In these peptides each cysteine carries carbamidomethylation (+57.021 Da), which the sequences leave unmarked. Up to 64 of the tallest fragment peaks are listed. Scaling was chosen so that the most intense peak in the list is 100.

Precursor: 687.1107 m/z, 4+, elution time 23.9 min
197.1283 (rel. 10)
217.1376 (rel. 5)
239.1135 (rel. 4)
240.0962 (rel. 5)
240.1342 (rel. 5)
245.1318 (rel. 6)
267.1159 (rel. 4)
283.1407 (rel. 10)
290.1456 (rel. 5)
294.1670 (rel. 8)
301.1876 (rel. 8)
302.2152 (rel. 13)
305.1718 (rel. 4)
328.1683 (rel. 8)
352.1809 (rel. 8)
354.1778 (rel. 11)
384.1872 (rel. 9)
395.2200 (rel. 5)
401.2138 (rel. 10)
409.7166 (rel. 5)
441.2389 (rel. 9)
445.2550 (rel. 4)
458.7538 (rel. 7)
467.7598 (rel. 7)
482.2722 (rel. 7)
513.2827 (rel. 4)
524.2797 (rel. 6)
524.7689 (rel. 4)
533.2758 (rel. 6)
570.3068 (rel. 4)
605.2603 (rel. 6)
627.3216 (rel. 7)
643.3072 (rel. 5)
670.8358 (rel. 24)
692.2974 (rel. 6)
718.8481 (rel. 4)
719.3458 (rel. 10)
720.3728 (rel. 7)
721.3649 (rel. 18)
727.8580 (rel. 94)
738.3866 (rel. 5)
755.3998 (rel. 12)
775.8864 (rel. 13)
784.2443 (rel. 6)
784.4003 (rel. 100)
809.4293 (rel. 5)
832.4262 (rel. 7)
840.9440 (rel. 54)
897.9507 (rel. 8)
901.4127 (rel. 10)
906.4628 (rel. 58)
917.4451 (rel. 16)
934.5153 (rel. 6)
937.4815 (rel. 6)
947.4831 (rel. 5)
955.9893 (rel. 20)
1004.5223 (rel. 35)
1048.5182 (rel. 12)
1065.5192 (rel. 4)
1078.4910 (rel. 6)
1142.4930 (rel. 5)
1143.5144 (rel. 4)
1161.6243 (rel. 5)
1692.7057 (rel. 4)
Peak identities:
401.2138 → y3
755.3998 → y7
513.2827 → y9++
570.3068 → y10++
627.3216 → y11++
670.8358 → y12++
727.8580 → y13++
784.4003 → y14++
840.9440 → y15++
906.4628 → y16++
955.9893 → y17++
1004.5223 → y18++
482.2722 → b4
738.3866 → b7
934.5153 → b9
467.7598 → b9++
533.2758 → b10++
384.1872 → y3-NH3
718.8481 → y13-H2O++
719.3458 → y13-NH3++
775.8864 → y14-NH3++
832.4262 → y15-NH3++
897.9507 → y16-NH3++
947.4831 → y17-NH3++
239.1135 → b2-H2O
240.0962 → b2-NH3
720.3728 → b7-H2O
721.3649 → b7-NH3
409.7166 → b8-NH3++
458.7538 → b9-H2O++
1048.5182 → b10-NH3
524.2797 → b10-H2O++
524.7689 → b10-NH3++
197.1283 → int(PV)
217.1376 → int(MI-CO)
245.1318 → int(MI)
283.1407 → int(PGQ)
328.1683 → int(PVM)
354.1778 → int(PGQA)
Assignment: QQKPGQAPVMIINSNNNRPSGIPER, probability 99%
Modifications: none | Chemical formula: C115H193N39O37S | Calculated monoisotopic mass: 2744.4140 Da | Matched intensity: 80% | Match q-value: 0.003 | Stretches of unproven order: Q1-P4, G5-A7, N17-R18, P19-I22, P23-R25

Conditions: Sample organism: Ursus arctos arctos. Recorded for this sample: material: blood plasma (EDTA); extract: 50K MWCO filter permeate. The proteins underwent trypsin digestion. Instrument and fragmentation method: Q Exactive HF, HCD.